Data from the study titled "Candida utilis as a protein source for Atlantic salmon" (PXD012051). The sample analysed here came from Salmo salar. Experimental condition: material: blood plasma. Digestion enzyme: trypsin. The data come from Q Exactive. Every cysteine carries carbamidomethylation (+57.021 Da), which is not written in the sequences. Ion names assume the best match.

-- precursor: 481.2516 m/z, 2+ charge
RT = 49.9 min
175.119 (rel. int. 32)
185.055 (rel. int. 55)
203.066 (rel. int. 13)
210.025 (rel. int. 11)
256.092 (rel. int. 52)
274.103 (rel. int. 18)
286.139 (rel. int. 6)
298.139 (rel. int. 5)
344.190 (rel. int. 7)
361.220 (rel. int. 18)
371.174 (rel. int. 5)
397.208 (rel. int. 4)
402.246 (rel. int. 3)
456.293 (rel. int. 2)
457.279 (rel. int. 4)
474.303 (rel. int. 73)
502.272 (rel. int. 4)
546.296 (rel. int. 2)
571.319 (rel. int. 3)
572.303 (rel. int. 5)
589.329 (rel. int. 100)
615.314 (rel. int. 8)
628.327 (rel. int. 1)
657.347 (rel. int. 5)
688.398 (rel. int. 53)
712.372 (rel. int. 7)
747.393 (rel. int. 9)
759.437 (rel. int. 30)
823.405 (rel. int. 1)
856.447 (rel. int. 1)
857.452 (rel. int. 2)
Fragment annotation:
- 175.12: y1
- 361.22: y3
- 474.30: y4
- 589.33: y5
- 688.40: y6
- 759.44: y7
- 203.07: b2
- 274.10: b3
- 344.19: y3-NH3
- 456.29: y4-H2O
- 457.28: y4-NH3
- 571.32: y5-H2O
- 572.30: y5-NH3
- 185.06: b2-H2O
- 256.09: b3-H2O
- 286.14: int AVD
Candidates, best first:
#1 DSAVDLSVR - very strong, 99%
Mods: none
Elemental formula: C39H68N12O16
Calculated monoisotopic mass: 960.4876 Da
Precursor mass error: +1.1 ppm
Explained intensity: 87%
Residues the ladder does not order: D1-S2, S7-V8